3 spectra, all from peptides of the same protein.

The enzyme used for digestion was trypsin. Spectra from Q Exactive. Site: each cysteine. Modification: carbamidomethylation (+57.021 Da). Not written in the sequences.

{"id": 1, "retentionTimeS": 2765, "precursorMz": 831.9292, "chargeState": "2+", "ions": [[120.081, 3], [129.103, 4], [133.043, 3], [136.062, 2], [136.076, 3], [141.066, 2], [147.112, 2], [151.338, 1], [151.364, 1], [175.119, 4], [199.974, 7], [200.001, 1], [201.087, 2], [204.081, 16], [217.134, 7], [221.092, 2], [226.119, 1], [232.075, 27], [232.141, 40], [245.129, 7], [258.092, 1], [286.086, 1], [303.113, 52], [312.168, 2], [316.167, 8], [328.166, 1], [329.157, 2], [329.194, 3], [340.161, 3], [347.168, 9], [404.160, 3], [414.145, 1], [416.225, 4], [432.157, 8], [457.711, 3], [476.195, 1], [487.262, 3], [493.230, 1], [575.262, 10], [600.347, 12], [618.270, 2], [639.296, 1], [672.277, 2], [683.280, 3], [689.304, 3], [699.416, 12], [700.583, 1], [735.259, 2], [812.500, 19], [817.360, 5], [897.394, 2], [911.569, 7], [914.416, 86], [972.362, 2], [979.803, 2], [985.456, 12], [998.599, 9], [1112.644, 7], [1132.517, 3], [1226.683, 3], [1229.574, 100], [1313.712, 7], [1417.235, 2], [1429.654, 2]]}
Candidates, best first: {"YGESNNSVIVIASPGR": "confident, 99%"}
Interpreted peaks:
Y immonium 136.076
y_1 175.119
b_2 221.092
y_2 232.141
y_3-NH3 312.168
y_3 329.194
y_4 416.225
y_5 487.262
y_6 600.347
y_7 699.416
b_7-NH3 735.259
y_8 812.500
y_9 911.569
y_10 998.599
y_11 1112.644
y_12 1226.683
y_13 1313.712

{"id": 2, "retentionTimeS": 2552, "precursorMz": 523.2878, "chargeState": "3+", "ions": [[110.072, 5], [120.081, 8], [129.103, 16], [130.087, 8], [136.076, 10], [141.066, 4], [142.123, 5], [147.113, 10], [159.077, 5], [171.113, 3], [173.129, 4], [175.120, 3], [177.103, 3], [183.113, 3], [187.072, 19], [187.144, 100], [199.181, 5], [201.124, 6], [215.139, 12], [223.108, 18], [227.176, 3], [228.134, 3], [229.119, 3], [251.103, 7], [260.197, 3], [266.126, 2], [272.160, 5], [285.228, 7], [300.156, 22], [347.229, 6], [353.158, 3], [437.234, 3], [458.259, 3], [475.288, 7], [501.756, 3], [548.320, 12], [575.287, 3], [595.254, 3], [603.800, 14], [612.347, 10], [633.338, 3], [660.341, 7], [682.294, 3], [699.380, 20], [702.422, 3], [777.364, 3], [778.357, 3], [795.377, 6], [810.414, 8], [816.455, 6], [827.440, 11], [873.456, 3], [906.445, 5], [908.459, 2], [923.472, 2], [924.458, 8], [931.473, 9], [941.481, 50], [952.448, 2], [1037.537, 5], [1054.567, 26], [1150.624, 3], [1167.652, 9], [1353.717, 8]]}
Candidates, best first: {"TLGELLNQSHQSLK": "confident, 99%"}
Interpreted peaks:
H immonium 110.072
y_1-H2O 129.103
y_1-NH3 130.087
y_1 147.113
int. GE-CO 159.077
int. LG 171.113
int. SL-CO 173.129
int. SL-H2O 183.113
int. GE 187.072
a_2 187.144
int. LL-CO 199.181
int. SL 201.124
b_2 215.139
int. LL 227.176
int. LN 228.134
y_2 260.197
int. HQ 266.126
b_3 272.160
int. LGE 300.156
y_3 347.229
int. QSH 353.158
y_4-NH3 458.259
y_4 475.288
y_5 612.347
y_6 699.380
y_7-NH3 810.414
y_7 827.440
y_8-H2O 923.472
y_8-NH3 924.458
y_8 941.481
y_9-NH3 1037.537
y_9 1054.567
y_10-NH3 1150.624
y_10 1167.652
y_12 1353.717

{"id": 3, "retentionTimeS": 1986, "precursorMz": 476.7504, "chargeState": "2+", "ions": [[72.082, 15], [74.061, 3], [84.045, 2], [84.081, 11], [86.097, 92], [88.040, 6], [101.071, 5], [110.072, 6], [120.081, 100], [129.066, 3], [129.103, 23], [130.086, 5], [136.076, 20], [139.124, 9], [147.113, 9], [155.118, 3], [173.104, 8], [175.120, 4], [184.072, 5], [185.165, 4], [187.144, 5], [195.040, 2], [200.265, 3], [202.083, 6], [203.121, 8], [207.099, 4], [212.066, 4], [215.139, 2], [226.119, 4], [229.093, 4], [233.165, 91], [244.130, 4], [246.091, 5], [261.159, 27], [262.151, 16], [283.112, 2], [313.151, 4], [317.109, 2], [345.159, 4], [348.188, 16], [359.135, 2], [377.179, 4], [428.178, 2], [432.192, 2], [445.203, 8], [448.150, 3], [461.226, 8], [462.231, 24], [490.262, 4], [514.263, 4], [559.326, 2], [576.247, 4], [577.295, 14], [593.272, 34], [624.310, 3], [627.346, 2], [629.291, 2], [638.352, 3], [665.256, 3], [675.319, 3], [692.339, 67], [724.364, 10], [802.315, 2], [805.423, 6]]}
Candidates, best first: {"FIVMNSNK": "confident, 99%"}
Interpreted peaks:
V immonium 72.082
K-NH3 immonium 84.081
L/I immonium 86.097
F immonium 120.081
y_1-H2O 129.103
y_1-NH3 130.086
y_1 147.113
int. NS-H2O 184.072
int. NS 202.083
a_2 233.165
y_2-NH3 244.130
int. MN 246.091
b_2 261.159
int. VMN 345.159
y_3 348.188
int. VMNS 432.192
y_4-NH3 445.203
y_4 462.231
y_5-NH3 576.247
y_5 593.272
b_6-NH3 675.319
b_6 692.339
y_7 805.423
Likely co-fragmented peptide: NNFSLDSR [z=2] - y_1 175.120, b_2 229.093, y_2 262.151, y_3 377.179, y_4 490.262, y_5 577.295, y_6 724.364

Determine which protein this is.
Galactokinase (galK, A0A0B7GUW5, Treponema phagedenis).

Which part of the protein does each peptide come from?
YGESNNSVIVIASPGR (30-45), FIVMNSNK (225-232), TLGELLNQSHQSLK (312-325).

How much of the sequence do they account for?
They cover 9% of the protein, 38 of its 404 residues.